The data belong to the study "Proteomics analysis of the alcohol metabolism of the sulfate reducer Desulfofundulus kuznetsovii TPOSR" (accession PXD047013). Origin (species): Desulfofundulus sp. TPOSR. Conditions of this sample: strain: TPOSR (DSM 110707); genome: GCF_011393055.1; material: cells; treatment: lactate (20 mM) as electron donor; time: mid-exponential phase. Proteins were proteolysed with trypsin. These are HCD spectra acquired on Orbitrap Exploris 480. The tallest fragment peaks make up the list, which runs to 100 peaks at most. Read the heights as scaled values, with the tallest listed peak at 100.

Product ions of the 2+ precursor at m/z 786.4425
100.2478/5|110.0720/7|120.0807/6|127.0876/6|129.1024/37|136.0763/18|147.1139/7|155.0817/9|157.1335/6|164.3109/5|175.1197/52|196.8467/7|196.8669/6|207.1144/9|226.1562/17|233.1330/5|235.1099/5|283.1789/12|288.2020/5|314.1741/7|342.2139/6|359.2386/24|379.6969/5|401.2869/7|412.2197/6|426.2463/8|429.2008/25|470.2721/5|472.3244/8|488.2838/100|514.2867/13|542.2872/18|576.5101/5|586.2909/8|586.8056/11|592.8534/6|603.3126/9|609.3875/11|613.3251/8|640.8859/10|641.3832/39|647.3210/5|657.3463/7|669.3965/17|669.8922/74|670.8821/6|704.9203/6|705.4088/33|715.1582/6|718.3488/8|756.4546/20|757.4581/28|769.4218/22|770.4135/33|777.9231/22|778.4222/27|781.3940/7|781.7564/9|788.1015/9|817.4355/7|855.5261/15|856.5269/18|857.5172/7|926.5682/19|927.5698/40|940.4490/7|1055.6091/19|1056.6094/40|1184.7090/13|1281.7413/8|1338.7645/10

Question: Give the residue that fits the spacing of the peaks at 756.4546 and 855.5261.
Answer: Difference 99.0715, in line with valine (V) (residue mass 99.0684).

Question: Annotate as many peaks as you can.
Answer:
  110.0720 imm. H
  120.0807 imm. F
  136.0763 imm. Y
  175.1197 y1
  207.1144 a2
  235.1099 b2
  283.1789 internal GPK
  288.2020 y2
  401.2869 y3
  412.2197 internal GPKE
  472.3244 y4
  586.2909 b11^2
  609.3875 y5
  640.8859 y11^2
  669.3965 y12^2
  704.9203 y13^2
  756.4546 y6
  777.9231 parent-NH3^2
  778.4222 parent-NH3^2 isotope
  855.5261 y7
  926.5682 y8
  1055.6091 y9

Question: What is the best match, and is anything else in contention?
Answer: YAGPKEAVFHAILR
Match confidence: high

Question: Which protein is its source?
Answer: sulfate adenylyltransferase (sat, A0A6N7IR22, Desulfofundulus thermobenzoicus), residues 274 to 287 (not unique: other genes encoding it, 1).

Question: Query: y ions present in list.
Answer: y1, y2, y3, y4, y5, y6, y7, y8, y9, y11, y12 and y13.

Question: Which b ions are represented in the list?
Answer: b2 and b11.